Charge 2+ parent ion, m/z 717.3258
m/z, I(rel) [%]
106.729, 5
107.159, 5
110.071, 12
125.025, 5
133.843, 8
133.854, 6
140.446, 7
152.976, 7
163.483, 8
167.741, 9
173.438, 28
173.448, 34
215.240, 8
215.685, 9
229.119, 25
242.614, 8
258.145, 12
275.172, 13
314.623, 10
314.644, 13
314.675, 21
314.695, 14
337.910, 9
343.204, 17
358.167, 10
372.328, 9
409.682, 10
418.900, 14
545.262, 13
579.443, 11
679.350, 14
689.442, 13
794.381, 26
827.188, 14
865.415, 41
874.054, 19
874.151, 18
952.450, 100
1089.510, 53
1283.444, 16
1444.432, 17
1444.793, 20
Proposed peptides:
#1 SEQHSADLNRNY: fairly confident
Molecular formula: C58H88N20O23; Mass error: +2.7 ppm; Explained intensity: 36%; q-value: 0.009; Protein: Tyrosine-protein phosphatase non-receptor type 12 (PTPN12, Q05209); Location: 398-409; Organism: Homo sapiens; Order not fixed by the main ion series: S1-Q3, L8-Y12
Fragment ions: 679.350 = y5, 794.381 = y6, 865.415 = y7, 952.450 = y8, 1089.510 = y9, 545.262 = y9(2+), 110.071 = immonium H

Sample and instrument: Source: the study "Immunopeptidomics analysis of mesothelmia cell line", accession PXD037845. Organism: Homo sapiens. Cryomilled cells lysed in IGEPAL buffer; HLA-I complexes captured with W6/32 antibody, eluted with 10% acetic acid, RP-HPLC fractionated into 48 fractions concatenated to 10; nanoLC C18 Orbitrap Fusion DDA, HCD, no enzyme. No enzymatic digestion preceded the measurement of these peptides. Run on Orbitrap Fusion.